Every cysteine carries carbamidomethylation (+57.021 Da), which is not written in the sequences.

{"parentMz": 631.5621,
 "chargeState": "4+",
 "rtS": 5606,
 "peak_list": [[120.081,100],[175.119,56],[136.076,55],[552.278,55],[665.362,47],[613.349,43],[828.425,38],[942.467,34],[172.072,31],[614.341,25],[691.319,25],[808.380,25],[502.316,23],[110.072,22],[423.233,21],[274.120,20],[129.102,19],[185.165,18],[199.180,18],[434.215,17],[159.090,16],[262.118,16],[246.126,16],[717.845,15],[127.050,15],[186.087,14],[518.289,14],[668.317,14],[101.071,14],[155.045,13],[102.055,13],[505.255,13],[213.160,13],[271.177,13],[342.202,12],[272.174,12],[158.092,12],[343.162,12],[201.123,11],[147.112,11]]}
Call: QPQFISRDWHGVPGQVDAAMAGR
Reliability: about even, 60%
Alternative assignments: n/a
Observed mass: 2522.219 Da
Ion assignments: [(101.071, "a1+"), (110.072, "Imm-H"), (120.081, "Imm-F"), (158.092, "y1-NH3+"), (159.090, "Imm-W"), (175.119, "y1+"), (274.120, "internal-AAM"), (343.162, "internal-QVD"), (434.215, "y4+"), (505.255, "y5+"), (668.317, "b11-NH3++"), (691.319, "y7+"), (717.845, "b12-NH3++")]
Further peaks fit a co-eluting peptide: GNFNYIEFTR (2+), giving b2+ 172.072, y3+ 423.233, y4+ 552.278, y5+ 665.362, y6+ 828.425, y7+ 942.467

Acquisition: Derived from Homo sapiens. Frozen tumor tissue digested with trypsin; label-free nanoLC-MS/MS on Ultimate 3000 RSLC with EASY-Spray C18 50 cm column coupled to Q Exactive Plus, data-dependent top-15 HCD acquisition. Sample conditions: material: tumor tissue; clinical group: adamantinomatous craniopharyngioma. Proteolysis: trypsin. Acquired on Q Exactive Plus with HCD.